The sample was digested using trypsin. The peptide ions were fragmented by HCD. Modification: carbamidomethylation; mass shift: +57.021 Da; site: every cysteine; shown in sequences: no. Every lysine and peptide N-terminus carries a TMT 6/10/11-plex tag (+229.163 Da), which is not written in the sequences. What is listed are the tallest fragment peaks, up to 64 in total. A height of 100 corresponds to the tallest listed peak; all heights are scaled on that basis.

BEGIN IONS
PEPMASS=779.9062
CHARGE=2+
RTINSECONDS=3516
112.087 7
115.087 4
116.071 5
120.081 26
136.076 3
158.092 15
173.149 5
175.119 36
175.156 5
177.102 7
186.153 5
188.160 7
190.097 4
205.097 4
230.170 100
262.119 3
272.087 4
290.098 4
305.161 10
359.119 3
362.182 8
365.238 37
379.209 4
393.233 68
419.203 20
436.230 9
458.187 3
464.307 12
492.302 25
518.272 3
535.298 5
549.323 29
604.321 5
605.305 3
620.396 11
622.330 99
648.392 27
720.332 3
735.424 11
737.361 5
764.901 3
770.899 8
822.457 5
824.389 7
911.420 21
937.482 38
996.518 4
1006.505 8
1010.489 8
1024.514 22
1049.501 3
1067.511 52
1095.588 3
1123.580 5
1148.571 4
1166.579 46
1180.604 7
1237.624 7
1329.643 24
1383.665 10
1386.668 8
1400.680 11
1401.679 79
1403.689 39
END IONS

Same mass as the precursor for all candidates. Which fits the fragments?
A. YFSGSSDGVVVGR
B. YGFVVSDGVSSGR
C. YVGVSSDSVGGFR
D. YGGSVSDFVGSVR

C

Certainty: 99%
Annotated peaks: 112.087 imm. R-NH3, 120.081 imm. F, 136.076 imm. Y, 158.092 y1-NH3, 175.119 y1, 177.102 int(GF-CO), 205.097 int(GF), 230.170 intact tag, 262.119 int(GGF), 272.087 int(SSD-H2O), 290.098 int(SSD), 305.161 y2-NH3, 362.182 y3-NH3, 365.238 a1, 379.209 y3, 393.233 b1, 419.203 y4-NH3, 436.230 y4, 464.307 a2, 492.302 b2, 518.272 y5-NH3, 535.298 y5, 549.323 b3, 604.321 y6-H2O, 605.305 y6-NH3, 620.396 a4, 622.330 y6, 648.392 b4, 720.332 y7-NH3, 735.424 b5, 737.361 y7, 770.899 parent-H2O^2, 822.457 b6, 824.389 y8, 911.420 y9, 937.482 b7, 996.518 a8, 1006.505 b8-H2O, 1010.489 y10, 1024.514 b8, 1049.501 y11-H2O, 1067.511 y11, 1095.588 a9, 1123.580 b9, 1148.571 y12-H2O, 1166.579 y12, 1180.604 b10, 1237.624 b11